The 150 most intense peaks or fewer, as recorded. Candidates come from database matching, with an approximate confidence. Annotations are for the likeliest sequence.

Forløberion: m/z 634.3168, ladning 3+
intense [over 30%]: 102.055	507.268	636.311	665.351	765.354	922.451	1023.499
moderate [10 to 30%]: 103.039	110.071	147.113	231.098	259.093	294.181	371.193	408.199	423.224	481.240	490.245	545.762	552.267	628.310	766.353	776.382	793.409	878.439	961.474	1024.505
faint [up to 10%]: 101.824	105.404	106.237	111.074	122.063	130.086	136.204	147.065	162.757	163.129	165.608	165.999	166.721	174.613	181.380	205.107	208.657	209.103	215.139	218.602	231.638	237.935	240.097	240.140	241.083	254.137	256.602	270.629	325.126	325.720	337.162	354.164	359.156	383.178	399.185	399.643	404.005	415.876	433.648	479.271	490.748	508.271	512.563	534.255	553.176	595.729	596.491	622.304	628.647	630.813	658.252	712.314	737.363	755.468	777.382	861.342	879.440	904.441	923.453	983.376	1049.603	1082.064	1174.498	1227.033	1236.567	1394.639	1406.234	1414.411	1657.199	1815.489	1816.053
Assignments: y1 +K 147.11; y2 +F 294.18; y3 +Q(deam) 423.22; y4 +E 552.27; y5 +L 665.35; y6 +Q 793.41; y7 +E 922.45; y8 +T 1023.50; b2 +HA 209.10; b3 +Q 337.16; b4 +A 408.20; b5 +V 507.27; b5 2+ 254.14; b6 +E 636.31; b7 +E 765.35; b7 2+ 383.18; b8 +L 878.44; b9 2+ +T 490.25; y1-NH3 130.09; y4-H2O 534.26; y6-NH3 776.38; y7-H2O 904.44; b9-H2O 961.47; b9-H2O 2+ 481.24; b10-H2O 2+ 545.76; a5 479.27; precursor-H2O 3+ 628.31; int. LT 215.14; int. TE 231.10; int. EE-H2O 241.08; int. EE 259.09; int. TEQ 359.16; int. EQL 371.19; Imm-E 102.06; Imm-H 110.07; b9 2+ M+1 490.75; b5 M+1 508.27; precursor-H2O 3+ M+1 628.65; b7 M+1 766.35; y6-NH3 M+1 777.38; b8 M+1 879.44; y7 M+1 923.45; y8 M+1 1024.51
Sequence: HAQAVEELTEQLEQ(deam)FK, probability 99%
Mods: deamidation on Q14
Formula: C83H129N21O30
Theoretical neutral mass: 1899.9214 Da
Precursor mass error: +3.8 ppm
Matched intensity: 75%
From protein: Myosin-11 (MYH11, P35749)
Species: Homo sapiens
Measured neutral mass: 1899.929 Da
Residues whose order the peaks leave open: H1-A2

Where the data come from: Organism of origin: Homo sapiens. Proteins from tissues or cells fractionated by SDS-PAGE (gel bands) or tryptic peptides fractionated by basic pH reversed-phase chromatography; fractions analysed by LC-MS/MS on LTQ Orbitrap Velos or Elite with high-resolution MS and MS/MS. The enzyme used for digestion was trypsin. Precursors were fragmented using HCD.